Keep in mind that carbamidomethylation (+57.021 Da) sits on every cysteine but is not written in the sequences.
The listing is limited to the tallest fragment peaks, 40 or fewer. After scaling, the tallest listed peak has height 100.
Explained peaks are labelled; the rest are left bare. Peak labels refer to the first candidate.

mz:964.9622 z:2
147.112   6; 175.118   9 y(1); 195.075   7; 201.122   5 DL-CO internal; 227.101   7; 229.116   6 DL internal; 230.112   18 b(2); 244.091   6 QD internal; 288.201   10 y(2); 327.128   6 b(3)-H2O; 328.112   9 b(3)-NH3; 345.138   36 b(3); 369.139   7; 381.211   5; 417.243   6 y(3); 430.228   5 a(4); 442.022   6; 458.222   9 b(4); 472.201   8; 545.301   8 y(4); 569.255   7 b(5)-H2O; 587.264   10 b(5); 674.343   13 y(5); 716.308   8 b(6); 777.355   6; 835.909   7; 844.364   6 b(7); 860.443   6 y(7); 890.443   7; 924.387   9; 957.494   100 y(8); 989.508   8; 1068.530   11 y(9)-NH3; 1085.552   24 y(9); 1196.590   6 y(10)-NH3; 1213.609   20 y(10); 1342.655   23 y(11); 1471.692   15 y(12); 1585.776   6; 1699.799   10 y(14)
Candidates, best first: {"TQDLEEQQPSVEQELR": 0.99}
Modifications: none
Bond coverage: 13 of 15
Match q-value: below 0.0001
Protein's organism: Sparus aurata
Stretches of unproven order: T1-Q2, S10-V11

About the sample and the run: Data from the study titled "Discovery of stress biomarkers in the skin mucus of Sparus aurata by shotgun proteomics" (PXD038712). The analysed material came from Sparus aurata. Sample conditions: material: skin mucus; treatment: hypoxia. Protein cleavage by trypsin. The spectra were recorded on Q Exactive.